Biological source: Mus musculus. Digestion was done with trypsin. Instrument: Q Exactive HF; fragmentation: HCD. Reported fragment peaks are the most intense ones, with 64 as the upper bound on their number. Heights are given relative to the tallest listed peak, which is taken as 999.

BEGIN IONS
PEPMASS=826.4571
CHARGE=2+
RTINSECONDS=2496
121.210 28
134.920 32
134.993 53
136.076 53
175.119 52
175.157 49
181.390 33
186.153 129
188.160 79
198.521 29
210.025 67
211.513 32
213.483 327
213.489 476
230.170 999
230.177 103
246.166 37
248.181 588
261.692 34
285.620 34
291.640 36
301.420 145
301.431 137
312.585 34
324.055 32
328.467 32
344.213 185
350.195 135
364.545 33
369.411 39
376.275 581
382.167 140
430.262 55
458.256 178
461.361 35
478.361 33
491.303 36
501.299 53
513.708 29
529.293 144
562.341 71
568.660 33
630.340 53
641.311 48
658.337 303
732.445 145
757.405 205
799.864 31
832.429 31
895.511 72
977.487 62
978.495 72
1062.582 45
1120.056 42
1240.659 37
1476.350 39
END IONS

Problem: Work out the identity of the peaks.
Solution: 230.170 tag ion, 376.275 y1, 658.337 b4, 757.405 b5, 344.213 b1, 458.256 b2, 732.445 y5, 529.293 b3, 895.511 y6, 978.495 b7 M+1, 562.341 y3, 977.487 b7, 430.262 a2, 501.299 a3, 136.076 imm(Y), 630.340 a4, 641.311 b4-NH3, 491.303 y2

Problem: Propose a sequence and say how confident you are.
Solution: [TMT6plex]-NNAEVYGIADK[TMT6plex]
Confidence: secure, 99%
Close rivals: none found

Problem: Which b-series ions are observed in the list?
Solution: b1, b2, b3, b4, b5 and b7.